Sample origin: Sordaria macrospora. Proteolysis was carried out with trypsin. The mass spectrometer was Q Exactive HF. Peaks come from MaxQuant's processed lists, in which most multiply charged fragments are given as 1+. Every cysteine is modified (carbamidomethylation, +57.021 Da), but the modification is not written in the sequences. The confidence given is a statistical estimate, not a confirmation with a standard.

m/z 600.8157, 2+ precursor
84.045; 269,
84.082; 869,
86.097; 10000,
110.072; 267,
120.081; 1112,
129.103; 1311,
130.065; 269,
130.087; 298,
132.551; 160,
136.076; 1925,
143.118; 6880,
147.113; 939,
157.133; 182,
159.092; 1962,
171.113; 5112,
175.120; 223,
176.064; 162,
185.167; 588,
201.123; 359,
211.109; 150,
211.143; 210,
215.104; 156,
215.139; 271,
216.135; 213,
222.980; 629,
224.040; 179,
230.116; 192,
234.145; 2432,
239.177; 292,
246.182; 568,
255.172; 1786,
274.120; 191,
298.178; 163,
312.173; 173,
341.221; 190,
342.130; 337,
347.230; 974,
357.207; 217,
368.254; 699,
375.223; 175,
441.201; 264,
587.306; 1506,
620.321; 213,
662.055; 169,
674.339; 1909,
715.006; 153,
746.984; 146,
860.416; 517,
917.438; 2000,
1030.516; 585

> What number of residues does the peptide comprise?
It has 11 residues.

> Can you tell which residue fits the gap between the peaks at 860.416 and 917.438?
Gap 57.022: glycine (G), residue mass 57.021.

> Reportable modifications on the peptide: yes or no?
Negative.

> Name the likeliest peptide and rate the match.
AVLGWSPDEVK
P(correct): 99%
Competing matches: n/a

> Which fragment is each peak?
[(84.05, "Imm-E-H2O"), (84.08, "Imm-K-NH3"), (86.10, "Imm-L/I"), (129.10, "y1-H2O"), (130.09, "y1-NH3"), (143.12, "a2"), (147.11, "y1"), (159.09, "Imm-W"), (171.11, "b2"), (246.18, "y2"), (274.12, "WS internal"), (341.22, "b4"), (342.13, "PDE internal"), (375.22, "y3"), (441.20, "PDEV internal"), (587.31, "y5"), (674.34, "y6"), (860.42, "y7"), (917.44, "y8"), (1030.52, "y9")]

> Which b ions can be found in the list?
b2 and b4.